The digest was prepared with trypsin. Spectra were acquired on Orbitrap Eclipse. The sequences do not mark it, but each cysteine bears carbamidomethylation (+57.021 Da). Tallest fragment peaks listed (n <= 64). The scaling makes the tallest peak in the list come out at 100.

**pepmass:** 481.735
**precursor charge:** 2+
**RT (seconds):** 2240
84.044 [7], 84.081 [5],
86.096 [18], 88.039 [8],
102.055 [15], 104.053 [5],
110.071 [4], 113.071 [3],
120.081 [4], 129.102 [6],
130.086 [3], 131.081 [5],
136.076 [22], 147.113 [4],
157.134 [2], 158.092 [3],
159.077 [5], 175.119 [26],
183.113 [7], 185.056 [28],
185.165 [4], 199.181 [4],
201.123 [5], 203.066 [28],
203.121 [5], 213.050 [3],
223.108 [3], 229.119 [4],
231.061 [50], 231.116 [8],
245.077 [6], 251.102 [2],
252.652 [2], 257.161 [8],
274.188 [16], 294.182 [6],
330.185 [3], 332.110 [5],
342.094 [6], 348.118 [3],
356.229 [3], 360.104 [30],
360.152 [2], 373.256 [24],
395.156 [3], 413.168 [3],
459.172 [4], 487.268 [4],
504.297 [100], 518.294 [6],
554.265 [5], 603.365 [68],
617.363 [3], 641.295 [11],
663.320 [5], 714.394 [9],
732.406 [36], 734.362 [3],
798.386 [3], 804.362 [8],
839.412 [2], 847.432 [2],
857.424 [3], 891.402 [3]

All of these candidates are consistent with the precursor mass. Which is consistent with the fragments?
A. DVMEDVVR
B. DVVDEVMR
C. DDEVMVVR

C

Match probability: 99%
Fragment assignments:
  504.30 y4
  603.37 y5
  231.06 b2
  732.41 y6
  360.10 b3
  203.07 a2
  175.12 y1
  373.26 y3
  274.19 y2
  102.06 immonium E
  714.39 y6-H2O
  257.16 y2-NH3
  231.12 int VM
  88.04 a1
  84.04 immonium E-H2O
  245.08 int DE
  342.09 b3-H2O
  104.05 immonium M
  203.12 int VM-CO
  201.12 int EV-CO
  332.11 a3
  459.17 b4
  229.12 int EV
  487.27 y4-NH3
  158.09 y1-NH3
  356.23 y3-NH3
  330.19 int VMV
  213.05 b2-H2O
  252.65 y4²⁺
  847.43 y7